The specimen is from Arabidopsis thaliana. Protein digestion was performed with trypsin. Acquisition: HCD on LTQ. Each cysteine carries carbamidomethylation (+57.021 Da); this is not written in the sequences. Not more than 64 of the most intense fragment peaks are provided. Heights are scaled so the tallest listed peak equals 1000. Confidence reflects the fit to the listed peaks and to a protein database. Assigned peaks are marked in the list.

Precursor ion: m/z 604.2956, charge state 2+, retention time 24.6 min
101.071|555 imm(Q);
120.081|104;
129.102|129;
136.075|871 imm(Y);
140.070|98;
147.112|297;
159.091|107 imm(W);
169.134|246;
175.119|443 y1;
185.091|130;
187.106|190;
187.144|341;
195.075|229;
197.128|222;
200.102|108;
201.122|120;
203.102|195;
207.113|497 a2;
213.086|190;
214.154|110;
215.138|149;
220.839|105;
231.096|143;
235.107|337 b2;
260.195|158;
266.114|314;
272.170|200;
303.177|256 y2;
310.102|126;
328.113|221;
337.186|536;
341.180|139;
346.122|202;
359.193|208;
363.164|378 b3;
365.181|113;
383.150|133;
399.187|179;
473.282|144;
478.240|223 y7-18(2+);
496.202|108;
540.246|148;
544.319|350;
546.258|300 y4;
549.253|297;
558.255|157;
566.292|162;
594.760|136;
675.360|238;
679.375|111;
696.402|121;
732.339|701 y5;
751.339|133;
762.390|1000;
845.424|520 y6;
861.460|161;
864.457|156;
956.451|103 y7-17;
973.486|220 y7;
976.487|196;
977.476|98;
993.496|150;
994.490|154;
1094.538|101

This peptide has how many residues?
Number of residues: 9.

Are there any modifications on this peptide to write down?
No.

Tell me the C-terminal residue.
Arginine, symbol R.

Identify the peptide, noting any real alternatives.
YAQLWNEQR (0.95)

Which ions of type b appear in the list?
b2 and b3.

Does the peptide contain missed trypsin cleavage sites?
Count: 0.

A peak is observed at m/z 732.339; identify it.
The signal at m/z 732.339 is annotated y5: the last 5 residues (WNEQR), charge 1+.